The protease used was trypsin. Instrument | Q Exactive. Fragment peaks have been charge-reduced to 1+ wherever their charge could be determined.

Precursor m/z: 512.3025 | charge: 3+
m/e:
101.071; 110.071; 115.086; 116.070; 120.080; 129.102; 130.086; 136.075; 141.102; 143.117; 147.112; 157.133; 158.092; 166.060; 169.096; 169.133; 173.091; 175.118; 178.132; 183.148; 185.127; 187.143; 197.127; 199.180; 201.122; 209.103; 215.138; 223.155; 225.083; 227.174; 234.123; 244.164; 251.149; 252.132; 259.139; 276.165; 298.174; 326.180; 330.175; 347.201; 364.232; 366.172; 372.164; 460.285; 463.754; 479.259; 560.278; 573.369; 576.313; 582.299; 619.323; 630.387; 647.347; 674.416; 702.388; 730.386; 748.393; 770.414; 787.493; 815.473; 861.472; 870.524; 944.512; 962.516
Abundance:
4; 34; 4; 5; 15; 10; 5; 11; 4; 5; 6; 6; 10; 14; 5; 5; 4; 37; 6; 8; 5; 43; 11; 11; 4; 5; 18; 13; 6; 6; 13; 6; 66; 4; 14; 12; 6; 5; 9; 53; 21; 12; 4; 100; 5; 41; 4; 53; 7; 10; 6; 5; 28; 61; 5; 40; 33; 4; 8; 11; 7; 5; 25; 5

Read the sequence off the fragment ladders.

The 3+ precursor at m/z 512.3025 corresponds to a neutral mass of 1533.886 Da.

y series from the C-terminal end, starting value H2O + H+ (19.018):
y1 175.118: +156.100 = R
y2 276.165: +101.047 = T
y3 347.201: +71.036 = A
y4 460.285: +113.084 = L/I
y5 573.369: +113.084 = L/I
y6 674.416: +101.047 = T
y7 787.493: +113.077 = L/I
Step from the final y ion to the whole peptide (MH+): 747.40 = a stretch of undetermined residues

The b series is read from the N-terminus and starts from a proton (1.007):
b2 251.149: +250.142 = a mass that would fit H + L/I
b3 364.232: +113.083 = L/I
b4 479.259: +115.027 = D
b5 576.313: +97.054 = P
b6 647.347: +71.034 = A
b7 748.393: +101.046 = T
b8 861.472: +113.079 = L/I
b9 962.516: +101.044 = T

The steps fix [250.142 Da]LDPATLTLLATR, where a mass stands for residues that they leave open. Mass does not tell L from I, so L stands for either.

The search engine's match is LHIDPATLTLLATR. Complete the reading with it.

Gap 250.142 -> LH (250.143)
Its calculated mass is 1533.888 Da, and the precursor gives 1533.886.

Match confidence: 99%
Peak assignments: 460.29 = y4, 251.15 = b2, 674.42 = y6, 347.20 = y3, 573.37 = y5, 187.14 = int TL-CO, 479.26 = b4, 730.39 = b7-H2O, 175.12 = y1, 110.07 = imm. H, 748.39 = b7, 647.35 = b6, 944.51 = b9-H2O, 364.23 = b3, 215.14 = int TL, 259.14 = y2-NH3, 223.16 = a2, 366.17 = int HID, 276.17 = y2, 199.18 = int LL-CO, 197.13 = int TL-H2O, 158.09 = y1-NH3, 330.18 = y3-NH3, 787.49 = y7, 576.31 = b5, 861.47 = b8, 227.17 = int LL, 157.13 = int LA-CO, 962.52 = b9, 185.13 = int LA, 169.10 = int PA, 173.09 = int AT, 141.10 = int PA-CO